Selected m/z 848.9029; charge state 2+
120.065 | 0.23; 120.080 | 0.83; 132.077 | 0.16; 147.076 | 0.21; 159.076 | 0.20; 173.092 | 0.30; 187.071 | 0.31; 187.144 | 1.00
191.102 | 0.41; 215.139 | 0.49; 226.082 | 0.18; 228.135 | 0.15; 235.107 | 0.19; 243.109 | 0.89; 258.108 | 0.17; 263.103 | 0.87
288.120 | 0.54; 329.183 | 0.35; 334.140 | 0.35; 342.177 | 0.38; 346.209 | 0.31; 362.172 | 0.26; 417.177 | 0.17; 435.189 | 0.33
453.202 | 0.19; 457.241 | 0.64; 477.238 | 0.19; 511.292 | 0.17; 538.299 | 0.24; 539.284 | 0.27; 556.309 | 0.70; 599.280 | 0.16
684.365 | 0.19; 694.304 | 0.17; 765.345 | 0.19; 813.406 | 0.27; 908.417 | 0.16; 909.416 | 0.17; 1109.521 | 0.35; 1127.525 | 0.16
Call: TINQVQETGSSVFDAT (very strong)
Chemical formula: C71H113N19O29; Monoisotopic mass: 1695.7952 Da; Error: -2.3 ppm; Matched intensity: 82%; Peptide ends: one end was not made by the enzyme; Order not fixed by the main ion series: T1-I2, T8-V12, F13-D14
Fragment ions:
120.065: y1
120.080: imm. F
159.076: int TG
173.092: y2-H2O
187.071: int DA
187.144: a2
191.102: y2
215.139: b2
228.135: int IN
235.107: int FD-CO
243.109: int NQ
258.108: int QE
263.103: int FD
288.120: y3-H2O
329.183: b3
334.140: int FDA
342.177: int NQV
362.172: int VFD
435.189: y4-H2O
453.202: y4
457.241: b4
538.299: b5-H2O
539.284: b5-NH3
556.309: b5
684.365: b6
765.345: y8-H2O
813.406: b7
1127.525: b11-H2O

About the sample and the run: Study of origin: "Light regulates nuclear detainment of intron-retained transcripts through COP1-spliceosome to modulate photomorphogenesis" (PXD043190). Sample origin: Arabidopsis thaliana. Sample conditions: genotype: DCS2 overexpression (YFP tag); treatment: immunoprecipitation bait DCS2 (YFP tag). Peptides were produced with trypsin as the protease. Data were collected with HCD fragmentation on Orbitrap Fusion.